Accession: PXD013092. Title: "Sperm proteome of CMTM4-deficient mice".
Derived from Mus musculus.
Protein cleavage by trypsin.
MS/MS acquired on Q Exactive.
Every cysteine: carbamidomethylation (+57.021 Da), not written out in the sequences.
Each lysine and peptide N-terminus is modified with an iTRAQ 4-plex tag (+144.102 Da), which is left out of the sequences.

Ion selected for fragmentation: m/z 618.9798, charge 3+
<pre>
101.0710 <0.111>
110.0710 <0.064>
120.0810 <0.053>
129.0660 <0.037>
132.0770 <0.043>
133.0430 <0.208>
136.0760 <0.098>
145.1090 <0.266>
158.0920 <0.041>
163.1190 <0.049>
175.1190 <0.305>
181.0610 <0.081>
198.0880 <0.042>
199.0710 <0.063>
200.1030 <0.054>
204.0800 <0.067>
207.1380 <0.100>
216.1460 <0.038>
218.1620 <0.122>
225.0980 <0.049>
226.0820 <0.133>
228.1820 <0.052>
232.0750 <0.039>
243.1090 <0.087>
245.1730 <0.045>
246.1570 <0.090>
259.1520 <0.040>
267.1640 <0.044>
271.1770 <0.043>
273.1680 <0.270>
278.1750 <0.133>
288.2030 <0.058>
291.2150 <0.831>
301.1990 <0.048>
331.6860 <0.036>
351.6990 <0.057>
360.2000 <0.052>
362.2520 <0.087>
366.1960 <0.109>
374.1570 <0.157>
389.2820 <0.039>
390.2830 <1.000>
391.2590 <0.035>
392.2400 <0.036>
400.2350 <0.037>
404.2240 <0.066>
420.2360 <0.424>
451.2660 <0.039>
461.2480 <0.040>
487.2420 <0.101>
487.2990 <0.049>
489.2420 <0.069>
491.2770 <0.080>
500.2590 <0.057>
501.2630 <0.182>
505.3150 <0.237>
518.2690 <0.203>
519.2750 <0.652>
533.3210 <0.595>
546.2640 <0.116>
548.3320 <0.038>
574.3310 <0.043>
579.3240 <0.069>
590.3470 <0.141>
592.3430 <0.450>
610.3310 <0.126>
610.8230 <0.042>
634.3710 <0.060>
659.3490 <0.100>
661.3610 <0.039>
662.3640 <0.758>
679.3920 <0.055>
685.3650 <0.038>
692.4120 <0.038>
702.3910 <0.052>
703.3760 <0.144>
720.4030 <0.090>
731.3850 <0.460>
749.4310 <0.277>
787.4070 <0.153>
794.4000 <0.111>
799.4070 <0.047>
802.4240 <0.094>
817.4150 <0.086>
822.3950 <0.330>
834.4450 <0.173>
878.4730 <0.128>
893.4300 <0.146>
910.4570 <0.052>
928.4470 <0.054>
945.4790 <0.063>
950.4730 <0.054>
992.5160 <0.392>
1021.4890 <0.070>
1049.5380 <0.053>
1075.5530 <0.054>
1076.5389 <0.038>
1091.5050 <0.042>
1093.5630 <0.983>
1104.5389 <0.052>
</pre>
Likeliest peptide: QFLECAQNQSDVK - near certain
Molecular formula: C73[13C]6H127N21[15N]2O26S; Calculated mass: 1853.9185 Da; Mass error: -0.5 ppm; Cleavages seen: 12 of 12; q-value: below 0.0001; Neutral mass: 1853.918 Da; Residues whose order the peaks leave open: none
Fragment annotation:
immonium Q: 101.0710
immonium F: 120.0810
immonium C(cam): 133.0430
cleaved tag: 145.1090
int. AQ: 200.1030
int. CA-CO: 204.0800
int. CA: 232.0750
int. QN: 243.1090
a1: 245.1730
b1: 273.1680
y1: 291.2150
y5-H2O++: 351.6990
y2: 390.2830
a2: 392.2400
b2: 420.2360
y3-H2O: 487.2990
y3: 505.3150
b3: 533.3210
y4-H2O: 574.3310
y4: 592.3430
a4: 634.3710
b4: 662.3640
y5-H2O: 702.3910
y5-NH3: 703.3760
y5: 720.4030
a5: 794.4000
y6-NH3: 817.4150
b5: 822.3950
y6: 834.4450
b6: 893.4300
y7-NH3: 945.4790
b7: 1021.4890